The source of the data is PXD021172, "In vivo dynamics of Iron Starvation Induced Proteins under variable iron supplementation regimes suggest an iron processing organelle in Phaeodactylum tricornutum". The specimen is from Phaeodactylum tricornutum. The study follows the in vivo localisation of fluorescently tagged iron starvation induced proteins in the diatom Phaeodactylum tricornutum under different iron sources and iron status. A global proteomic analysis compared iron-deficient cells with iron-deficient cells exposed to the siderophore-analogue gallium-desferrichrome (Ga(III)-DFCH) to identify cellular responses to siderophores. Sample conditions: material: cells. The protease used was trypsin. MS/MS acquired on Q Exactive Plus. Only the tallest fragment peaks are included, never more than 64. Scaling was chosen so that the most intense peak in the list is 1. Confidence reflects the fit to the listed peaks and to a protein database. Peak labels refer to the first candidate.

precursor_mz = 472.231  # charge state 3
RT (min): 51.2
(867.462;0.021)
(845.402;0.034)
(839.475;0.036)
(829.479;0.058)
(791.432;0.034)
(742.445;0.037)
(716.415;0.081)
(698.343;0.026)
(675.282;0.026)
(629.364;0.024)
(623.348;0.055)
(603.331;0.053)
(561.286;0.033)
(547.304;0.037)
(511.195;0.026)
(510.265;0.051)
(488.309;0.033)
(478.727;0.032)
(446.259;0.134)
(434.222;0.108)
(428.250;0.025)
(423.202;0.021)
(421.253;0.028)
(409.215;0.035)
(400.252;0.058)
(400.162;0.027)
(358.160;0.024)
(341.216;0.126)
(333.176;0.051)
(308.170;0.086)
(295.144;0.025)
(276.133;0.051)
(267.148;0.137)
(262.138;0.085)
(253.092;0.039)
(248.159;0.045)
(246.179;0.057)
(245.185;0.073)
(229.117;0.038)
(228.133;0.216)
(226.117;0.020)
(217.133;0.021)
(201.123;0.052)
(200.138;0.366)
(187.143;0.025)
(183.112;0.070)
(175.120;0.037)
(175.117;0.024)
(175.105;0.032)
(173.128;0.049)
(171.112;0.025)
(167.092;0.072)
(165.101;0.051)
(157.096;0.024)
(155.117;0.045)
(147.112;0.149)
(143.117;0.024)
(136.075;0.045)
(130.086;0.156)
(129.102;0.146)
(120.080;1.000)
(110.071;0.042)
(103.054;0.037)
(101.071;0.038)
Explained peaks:
147.112  y1
248.159  y2
175.105  y3++
446.259  y4
561.286  y5
698.343  y6
845.402  y7
295.144  b2
129.102  y1-H2O
130.086  y1-NH3
428.250  y4-H2O
478.727  y8-NH3++
267.148  a2
400.162  internal FHD
423.202  internal FFQ
101.071  imm(Q)
110.071  imm(H)
120.080  imm(F)
Leading candidate: FFFQFHDPTTK
Confidence: 99%
Other candidates: none found
Molecular formula: C70H91N15O17 | Monoisotopic mass: 1413.6717 Da | Explained intensity: 44% | Bond coverage: 8 of 10 | Observed mass: 1413.671 Da | Order taken from the database: F3-Q4